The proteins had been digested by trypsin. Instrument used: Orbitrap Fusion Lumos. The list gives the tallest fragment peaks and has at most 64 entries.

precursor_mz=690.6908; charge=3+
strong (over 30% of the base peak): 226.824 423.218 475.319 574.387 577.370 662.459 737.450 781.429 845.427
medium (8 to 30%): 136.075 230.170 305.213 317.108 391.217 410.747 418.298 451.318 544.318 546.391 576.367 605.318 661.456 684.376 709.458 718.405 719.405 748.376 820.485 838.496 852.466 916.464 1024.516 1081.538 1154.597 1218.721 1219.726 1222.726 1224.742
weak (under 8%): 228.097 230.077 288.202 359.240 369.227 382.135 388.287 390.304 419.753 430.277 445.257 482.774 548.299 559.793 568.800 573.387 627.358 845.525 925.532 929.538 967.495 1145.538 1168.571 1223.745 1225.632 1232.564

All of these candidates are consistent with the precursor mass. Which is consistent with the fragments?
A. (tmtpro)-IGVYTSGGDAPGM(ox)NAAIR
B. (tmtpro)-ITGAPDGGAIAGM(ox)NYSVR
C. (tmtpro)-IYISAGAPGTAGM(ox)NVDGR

Option A. Matched fragment ions of the b and y series: 18 for A, 2 for B and 1 for C.

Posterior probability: 99%
Fragment matches:
136.08	immonium Y
230.08	internal GGD
288.20	y2
305.21	cleaved tag
317.11	internal SGGD
359.24	y3
390.30	a1
391.22	y8-CH4SO++
418.30	b1
423.22	y8++
430.28	y4
475.32	b2
544.32	y5
546.39	a3
574.39	b3
627.36	y6-CH4SO
684.38	y7-CH4SO
709.46	a4
737.45	b4
748.38	y7
781.43	y8-CH4SO
820.49	b5-H2O
838.50	b5
845.43	y8
852.47	y9-CH4SO
916.46	y9
925.53	b6
967.50	y10-CH4SO
1024.52	y11-CH4SO
1081.54	y12-CH4SO
1145.54	y12
1154.60	b9
1168.57	y13-CH4SO
1225.63	b10
1232.56	y13